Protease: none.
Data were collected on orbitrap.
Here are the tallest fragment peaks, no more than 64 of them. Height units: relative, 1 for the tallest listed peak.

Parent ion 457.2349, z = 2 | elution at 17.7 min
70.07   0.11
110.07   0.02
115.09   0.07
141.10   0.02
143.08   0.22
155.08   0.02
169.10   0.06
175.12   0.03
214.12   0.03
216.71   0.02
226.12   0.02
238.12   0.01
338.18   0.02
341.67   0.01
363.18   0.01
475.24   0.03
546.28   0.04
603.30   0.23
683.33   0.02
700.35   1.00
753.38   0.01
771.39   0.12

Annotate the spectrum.
70.07 Imm-P; 110.07 Imm-H; 115.09 a2; 141.10 int(AP-CO); 143.08 b2; 155.08 int(PG); 169.10 int(AP); 175.12 y1; 214.12 b3; 226.12 int(APG); 338.18 y2; 363.18 int(PGAH); 475.24 y3; 546.28 y4; 603.30 y5; 683.33 y6-NH3; 700.35 y6; 771.39 y7

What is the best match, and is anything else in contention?
AAAPGAHYR (0.99)